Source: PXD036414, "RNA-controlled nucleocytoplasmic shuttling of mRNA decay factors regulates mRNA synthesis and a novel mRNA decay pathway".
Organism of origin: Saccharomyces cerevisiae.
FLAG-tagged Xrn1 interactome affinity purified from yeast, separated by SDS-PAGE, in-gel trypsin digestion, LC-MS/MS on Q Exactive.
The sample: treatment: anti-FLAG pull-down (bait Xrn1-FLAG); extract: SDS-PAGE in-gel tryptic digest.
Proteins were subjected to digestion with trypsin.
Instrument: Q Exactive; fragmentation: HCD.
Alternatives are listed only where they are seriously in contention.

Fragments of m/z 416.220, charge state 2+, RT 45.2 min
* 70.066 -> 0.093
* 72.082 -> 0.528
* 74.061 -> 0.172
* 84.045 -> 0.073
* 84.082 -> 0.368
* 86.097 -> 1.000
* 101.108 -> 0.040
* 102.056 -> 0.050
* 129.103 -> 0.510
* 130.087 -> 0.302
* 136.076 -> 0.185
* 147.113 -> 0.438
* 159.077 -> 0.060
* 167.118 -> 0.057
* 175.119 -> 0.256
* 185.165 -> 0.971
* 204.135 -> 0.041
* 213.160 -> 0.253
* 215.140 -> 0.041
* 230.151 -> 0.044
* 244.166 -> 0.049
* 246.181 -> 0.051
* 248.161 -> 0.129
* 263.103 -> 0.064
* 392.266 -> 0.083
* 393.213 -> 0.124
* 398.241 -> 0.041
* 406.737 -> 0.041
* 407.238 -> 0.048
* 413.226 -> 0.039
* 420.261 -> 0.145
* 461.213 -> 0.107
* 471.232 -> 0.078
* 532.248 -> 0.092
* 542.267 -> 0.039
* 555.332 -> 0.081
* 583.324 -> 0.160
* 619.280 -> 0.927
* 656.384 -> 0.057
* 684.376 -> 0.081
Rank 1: LVSAGNDR (confidence 95%)
PTMs: none; Theoretical neutral mass: 830.4246 Da; Share of listed intensity explained: 53%; Cleavages seen: 4 of 7; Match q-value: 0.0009; Source protein: Ribosome biogenesis protein YTM1 (YTM1, Q12024); Position in protein: 158-165; Species: Saccharomyces cerevisiae; Order taken from the database: L1-V2, G5-D7
Annotation: 72.082 immonium V, 86.097 immonium L/I, 159.077 internal SA, 175.119 y1, 185.165 a2, 213.160 b2, 461.213 y4, 532.248 y5, 619.280 y6